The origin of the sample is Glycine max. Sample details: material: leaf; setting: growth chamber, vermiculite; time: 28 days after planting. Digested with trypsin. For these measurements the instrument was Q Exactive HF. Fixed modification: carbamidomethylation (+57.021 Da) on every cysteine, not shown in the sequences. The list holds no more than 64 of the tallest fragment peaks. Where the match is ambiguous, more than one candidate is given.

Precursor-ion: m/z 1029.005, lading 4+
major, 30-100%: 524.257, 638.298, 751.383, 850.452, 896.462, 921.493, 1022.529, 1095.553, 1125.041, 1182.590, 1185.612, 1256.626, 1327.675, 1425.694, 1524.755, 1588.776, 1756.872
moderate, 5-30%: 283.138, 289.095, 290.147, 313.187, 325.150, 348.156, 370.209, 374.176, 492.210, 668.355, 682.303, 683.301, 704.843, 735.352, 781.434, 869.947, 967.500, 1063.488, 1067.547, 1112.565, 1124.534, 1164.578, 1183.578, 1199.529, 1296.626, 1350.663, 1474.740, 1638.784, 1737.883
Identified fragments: 290.147: y_2 +DR, 524.257: y_4 +PH, 638.298: y_5 +N, 751.383: y_6 +L, 850.452: y_7 +V, 921.493: y_8 +A, 1022.529: y_9 +T, 1185.612: y_10 +Y, 1256.626: y_11 +A, 1327.675: y_12 +A, 1474.740: y_13 +F, 1588.776: y_14 +N, 1756.872: y_16 +PA, 1124.534: y_21 2+, 313.187: b_3 +ALQ, 668.355: b_6 +AFH, 781.434: b_7 +L, 896.462: b_8 +D, 967.500: b_9 +A, 1095.553: b_10 +Q, 1182.590: b_11 +S, 1425.694: b_13 +WG, 1524.755: b_14 +V, 1638.784: b_15 +N, 1737.883: b_16 +V, 869.947: y_16-H2O 2+, 1164.578: b_11-H2O, 1350.663: b_12-H2O, 704.843: b_13-NH3 2+, 283.138: internal PAN, 348.156: internal PYS, 370.209: internal GVNV, 492.210: internal PYSGS, 1125.041: y_21 2+ M+1
Shortlist:
1. ALQAFHLDAQSWGVNVQPYSGSPANFAAYTAVLNPHDR	0.99
Modifications: none | Chemical formula: C186H270N52O55 | Monoisotopic mass: 4111.9929 Da | Cleavages seen: 25 of 37 | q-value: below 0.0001 | Order not fixed by the main ion series: A1-Q3, A4-H6, W12-G13, P18-S22, P23-A24, P35-H36, D37-R38